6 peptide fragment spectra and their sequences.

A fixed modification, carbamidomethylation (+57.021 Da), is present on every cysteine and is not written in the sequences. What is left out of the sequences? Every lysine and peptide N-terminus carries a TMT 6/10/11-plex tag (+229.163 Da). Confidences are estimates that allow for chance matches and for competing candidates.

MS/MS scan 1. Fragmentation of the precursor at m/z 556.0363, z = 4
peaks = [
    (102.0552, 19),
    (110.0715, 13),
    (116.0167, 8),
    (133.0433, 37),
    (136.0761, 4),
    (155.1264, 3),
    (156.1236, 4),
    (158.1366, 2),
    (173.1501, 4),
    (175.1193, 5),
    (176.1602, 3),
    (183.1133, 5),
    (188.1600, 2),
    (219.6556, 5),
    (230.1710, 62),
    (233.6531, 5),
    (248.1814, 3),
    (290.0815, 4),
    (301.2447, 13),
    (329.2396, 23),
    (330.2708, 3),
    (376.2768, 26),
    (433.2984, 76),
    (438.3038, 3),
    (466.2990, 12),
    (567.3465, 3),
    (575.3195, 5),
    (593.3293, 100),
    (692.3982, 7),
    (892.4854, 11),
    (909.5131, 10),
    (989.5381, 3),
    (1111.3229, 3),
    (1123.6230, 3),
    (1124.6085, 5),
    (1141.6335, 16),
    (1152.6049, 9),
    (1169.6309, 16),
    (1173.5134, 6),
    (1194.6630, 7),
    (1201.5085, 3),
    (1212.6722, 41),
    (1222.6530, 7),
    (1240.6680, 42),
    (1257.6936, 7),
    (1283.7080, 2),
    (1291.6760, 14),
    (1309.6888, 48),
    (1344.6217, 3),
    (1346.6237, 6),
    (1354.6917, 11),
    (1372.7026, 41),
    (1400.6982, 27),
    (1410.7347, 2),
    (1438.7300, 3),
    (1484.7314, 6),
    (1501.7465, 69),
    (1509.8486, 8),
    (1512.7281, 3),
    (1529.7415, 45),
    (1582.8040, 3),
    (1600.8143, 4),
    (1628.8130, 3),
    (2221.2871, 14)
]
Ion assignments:
  376.2768 y1 +K
  433.2984 y2 +G
  593.3293 y3 +C
  692.3982 y4 +V
  329.2396 b1 +V
  466.2990 b2 +H
  233.6531 b2++
  567.3465 b3 +T
  909.5131 b6 +GER
  1169.6309 b8 +PY
  1240.6680 b9 +A
  1400.6982 b10 +C
  1529.7415 b11 +E
  1628.8130 b12 +V
  575.3195 y3-H2O
  892.4854 b6-NH3
  989.5381 b7-NH3
  1152.6049 b8-NH3
  1222.6530 b9-H2O
  1512.7281 b11-NH3
  301.2447 a1
  438.3038 a2
  1141.6335 a8
  1212.6722 a9
  1372.7026 a10
  1501.7465 a11
  1600.8143 a12
  290.0815 internal CE
  102.0552 imm. E
  110.0715 imm. H
  133.0433 imm. C(cam)
  136.0761 imm. Y
  230.1710 cleaved tag
Best match: VHTGERPYACEVCGK - almost certain, 99%

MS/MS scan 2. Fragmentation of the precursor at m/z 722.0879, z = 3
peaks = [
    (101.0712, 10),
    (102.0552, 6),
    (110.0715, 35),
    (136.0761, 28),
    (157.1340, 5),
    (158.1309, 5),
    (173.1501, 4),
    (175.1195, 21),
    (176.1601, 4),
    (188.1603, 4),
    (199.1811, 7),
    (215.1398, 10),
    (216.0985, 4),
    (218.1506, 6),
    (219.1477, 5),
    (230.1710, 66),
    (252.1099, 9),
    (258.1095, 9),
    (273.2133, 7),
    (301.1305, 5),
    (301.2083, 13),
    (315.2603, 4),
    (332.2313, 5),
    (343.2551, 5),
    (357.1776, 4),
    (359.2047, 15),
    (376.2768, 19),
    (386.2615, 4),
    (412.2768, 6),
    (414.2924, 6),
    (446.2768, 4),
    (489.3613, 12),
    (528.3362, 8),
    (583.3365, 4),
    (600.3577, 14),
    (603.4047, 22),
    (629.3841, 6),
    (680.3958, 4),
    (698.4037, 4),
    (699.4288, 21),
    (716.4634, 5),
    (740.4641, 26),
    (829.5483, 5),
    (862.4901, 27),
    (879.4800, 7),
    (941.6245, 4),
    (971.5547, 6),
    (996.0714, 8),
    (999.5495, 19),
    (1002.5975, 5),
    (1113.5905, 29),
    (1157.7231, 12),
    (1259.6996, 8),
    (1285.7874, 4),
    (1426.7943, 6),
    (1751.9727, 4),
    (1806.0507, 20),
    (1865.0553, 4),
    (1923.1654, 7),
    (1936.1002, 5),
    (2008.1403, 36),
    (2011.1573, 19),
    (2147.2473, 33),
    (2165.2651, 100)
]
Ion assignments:
  175.1195 y1 +R
  359.2047 y3 +PS
  716.4634 y4 +K
  829.5483 y5 +I
  1157.7231 y8 +SQL
  1285.7874 y9 +Q
  301.2083 b1 +A
  414.2924 b2 +L
  528.3362 b3 +N
  629.3841 b4 +T
  879.4800 b6 +SY
  1806.0507 b12
  698.4037 b5-H2O
  273.2133 a1
  101.0712 imm. Q
  136.0761 imm. Y
  230.1710 cleaved tag
Best match: ALNTSYQSQLIKPSR - almost certain, 99%

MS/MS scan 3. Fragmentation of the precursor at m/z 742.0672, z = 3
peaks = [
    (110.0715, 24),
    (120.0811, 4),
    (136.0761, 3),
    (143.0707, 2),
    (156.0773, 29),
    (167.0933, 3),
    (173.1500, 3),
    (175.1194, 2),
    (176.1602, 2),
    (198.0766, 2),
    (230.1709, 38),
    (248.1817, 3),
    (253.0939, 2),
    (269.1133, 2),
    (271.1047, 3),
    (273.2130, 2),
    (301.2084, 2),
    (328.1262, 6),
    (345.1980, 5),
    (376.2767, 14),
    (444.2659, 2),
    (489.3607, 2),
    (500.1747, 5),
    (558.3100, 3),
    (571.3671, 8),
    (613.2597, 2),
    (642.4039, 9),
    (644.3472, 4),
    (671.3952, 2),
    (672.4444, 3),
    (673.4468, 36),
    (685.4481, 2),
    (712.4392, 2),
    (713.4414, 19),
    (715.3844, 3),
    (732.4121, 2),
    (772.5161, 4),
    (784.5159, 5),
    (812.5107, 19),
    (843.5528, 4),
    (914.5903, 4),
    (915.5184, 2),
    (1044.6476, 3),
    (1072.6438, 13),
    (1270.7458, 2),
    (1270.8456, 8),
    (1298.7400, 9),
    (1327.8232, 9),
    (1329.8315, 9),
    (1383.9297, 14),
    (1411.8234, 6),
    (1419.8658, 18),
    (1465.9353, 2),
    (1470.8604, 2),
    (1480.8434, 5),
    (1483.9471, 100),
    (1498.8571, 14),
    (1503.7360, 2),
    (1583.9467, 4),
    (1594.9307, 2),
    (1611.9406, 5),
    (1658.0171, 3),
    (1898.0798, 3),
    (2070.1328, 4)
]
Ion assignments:
  156.0773 y1 +H
  271.1047 y2 +D
  328.1262 y3 +G
  500.1747 y5 +GD
  613.2597 y6 +L
  345.1980 b1 +D
  444.2659 b2 +V
  644.3472 b4 +AE
  715.3844 b5 +A
  1072.6438 b6 +K
  1298.7400 b8 +PE
  1411.8234 b9 +L
  1498.8571 b10 +S
  1611.9406 b11 +L
  253.0939 y2-H2O
  1480.8434 b10-H2O
  1044.6476 a6
  1270.7458 a8
  1470.8604 a10
  1583.9467 a11
  110.0715 imm. H
  230.1709 cleaved tag
Best match: DVAEAKPELSLLGDGDH - almost certain, 99%

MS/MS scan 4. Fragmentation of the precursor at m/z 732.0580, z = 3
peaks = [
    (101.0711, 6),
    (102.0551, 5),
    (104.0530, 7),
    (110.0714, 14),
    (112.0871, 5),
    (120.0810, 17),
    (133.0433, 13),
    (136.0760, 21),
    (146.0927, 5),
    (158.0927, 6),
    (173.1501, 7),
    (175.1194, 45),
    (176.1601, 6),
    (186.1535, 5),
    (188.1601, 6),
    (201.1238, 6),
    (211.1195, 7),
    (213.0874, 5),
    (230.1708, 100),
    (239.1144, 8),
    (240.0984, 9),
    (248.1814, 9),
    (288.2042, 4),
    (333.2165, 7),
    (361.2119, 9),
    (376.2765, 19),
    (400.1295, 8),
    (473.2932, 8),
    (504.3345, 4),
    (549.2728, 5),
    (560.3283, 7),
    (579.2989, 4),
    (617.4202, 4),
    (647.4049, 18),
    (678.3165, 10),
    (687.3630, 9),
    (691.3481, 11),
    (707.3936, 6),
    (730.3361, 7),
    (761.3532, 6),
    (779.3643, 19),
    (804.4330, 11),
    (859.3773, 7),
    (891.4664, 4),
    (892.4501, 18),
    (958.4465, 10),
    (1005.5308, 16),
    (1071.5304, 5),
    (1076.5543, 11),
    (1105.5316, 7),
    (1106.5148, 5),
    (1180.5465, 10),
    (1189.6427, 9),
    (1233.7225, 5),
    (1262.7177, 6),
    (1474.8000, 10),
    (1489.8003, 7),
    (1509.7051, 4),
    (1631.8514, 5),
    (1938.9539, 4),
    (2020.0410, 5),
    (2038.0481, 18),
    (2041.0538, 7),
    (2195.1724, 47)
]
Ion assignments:
  175.1194 y1 +R
  647.4049 y3 +KD
  891.4664 y5 +ED
  1076.5543 y7 +AN
  361.2119 b1 +M
  549.2728 b3 +GM
  678.3165 b4 +E
  779.3643 b5 +T
  892.4501 b6 +L
  1005.5308 b7 +L
  1189.6427 b9 +LA
  2020.0410 b14
  158.0927 y1-NH3
  761.3532 b5-H2O
  333.2165 a1
  102.0551 imm. E
  104.0530 imm. M
  112.0871 imm. R-NH3
  230.1708 cleaved tag
Best match: MGMETLLLANEDKDR - almost certain, 99%

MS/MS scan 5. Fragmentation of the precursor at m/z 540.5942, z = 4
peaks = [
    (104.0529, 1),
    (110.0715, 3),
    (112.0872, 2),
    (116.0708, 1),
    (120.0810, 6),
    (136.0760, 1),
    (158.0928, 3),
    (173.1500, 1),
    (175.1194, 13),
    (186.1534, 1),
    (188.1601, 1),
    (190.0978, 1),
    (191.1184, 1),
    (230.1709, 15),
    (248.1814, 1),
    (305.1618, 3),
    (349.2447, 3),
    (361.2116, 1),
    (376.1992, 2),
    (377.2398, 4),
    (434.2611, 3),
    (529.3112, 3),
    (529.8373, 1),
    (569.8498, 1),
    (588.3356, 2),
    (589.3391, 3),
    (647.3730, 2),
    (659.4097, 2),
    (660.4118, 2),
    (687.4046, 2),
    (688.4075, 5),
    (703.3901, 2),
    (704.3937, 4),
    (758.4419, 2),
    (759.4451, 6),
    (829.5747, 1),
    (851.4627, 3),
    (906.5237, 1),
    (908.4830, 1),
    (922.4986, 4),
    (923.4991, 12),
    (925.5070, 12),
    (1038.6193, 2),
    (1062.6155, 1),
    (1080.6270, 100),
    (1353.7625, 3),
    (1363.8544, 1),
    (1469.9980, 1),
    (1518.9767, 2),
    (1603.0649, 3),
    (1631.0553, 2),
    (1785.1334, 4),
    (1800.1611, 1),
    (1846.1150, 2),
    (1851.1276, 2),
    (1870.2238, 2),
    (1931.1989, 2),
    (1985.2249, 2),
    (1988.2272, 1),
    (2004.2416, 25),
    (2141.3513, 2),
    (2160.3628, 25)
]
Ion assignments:
  175.1194 y1 +R
  529.3112 y5
  1469.9980 y9
  361.2116 b1 +M
  1631.0553 b8
  1785.1334 b10 +PG
  158.0928 y1-NH3
  1603.0649 a8
  104.0529 imm. M
  112.0872 imm. R-NH3
  230.1709 cleaved tag
Best match: MVTEIKKIPGISR - highly likely, 90%

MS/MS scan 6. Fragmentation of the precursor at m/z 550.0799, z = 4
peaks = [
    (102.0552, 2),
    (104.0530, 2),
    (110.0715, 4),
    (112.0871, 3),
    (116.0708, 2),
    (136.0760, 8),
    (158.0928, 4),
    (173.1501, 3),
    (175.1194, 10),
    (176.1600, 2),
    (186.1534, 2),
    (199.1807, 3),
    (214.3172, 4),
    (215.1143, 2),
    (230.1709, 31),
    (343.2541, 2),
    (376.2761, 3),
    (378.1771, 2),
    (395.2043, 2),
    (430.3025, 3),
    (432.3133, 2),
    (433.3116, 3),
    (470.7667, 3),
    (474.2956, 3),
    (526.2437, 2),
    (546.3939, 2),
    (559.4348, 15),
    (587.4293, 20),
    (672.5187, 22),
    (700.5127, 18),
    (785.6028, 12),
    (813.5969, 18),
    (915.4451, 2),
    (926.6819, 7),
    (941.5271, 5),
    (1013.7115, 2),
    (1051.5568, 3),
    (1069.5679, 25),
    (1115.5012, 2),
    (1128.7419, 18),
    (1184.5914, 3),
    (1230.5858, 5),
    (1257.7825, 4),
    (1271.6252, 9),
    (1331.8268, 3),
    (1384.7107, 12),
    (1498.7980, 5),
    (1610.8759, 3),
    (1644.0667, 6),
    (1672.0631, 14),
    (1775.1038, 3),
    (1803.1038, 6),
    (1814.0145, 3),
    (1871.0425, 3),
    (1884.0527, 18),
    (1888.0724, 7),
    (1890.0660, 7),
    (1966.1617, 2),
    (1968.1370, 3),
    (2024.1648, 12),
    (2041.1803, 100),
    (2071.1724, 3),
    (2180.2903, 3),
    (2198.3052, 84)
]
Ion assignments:
  175.1194 y1 +R
  395.2043 y3 +YG
  526.2437 y4 +M
  470.7667 y6++ +GK
  1069.5679 y7 +E
  1184.5914 y8 +D
  1271.6252 y9 +S
  1384.7107 y10 +L
  1610.8759 y12 +II
  587.4293 b1 +K
  700.5127 b2 +I
  813.5969 b3 +I
  926.6819 b4 +L
  1013.7115 b5 +S
  1128.7419 b6 +D
  1257.7825 b7 +E
  1672.0631 b9 +GK
  1803.1038 b10 +M
  1966.1617 b11 +Y
  158.0928 y1-NH3
  215.1143 y2-NH3
  378.1771 y3-NH3
  1051.5568 y7-H2O
  559.4348 a1
  672.5187 a2
  785.6028 a3
  1644.0667 a9
  1775.1038 a10
  102.0552 imm. E
  104.0530 imm. M
  112.0871 imm. R-NH3
  136.0760 imm. Y
  230.1709 cleaved tag
Best match: KIILSDEGKMYGR - almost certain, 99%

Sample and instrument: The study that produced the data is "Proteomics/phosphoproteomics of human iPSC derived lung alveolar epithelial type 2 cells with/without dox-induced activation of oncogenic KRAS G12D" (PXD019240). Sample from Homo sapiens. Tryptic digestion, TMT 10-plex labelling of eight samples, pooling, basic reversed-phase HPLC into 12 fractions; each fraction analysed directly for proteome and after phosphopeptide enrichment; HCD on Q Exactive HF-X; MaxQuant/Andromeda peak lists. The peptides result from digestion with trypsin. Mass spectrometer: Q Exactive HF-X. Peaks come from MaxQuant's processed lists, in which most multiply charged fragments are given as 1+.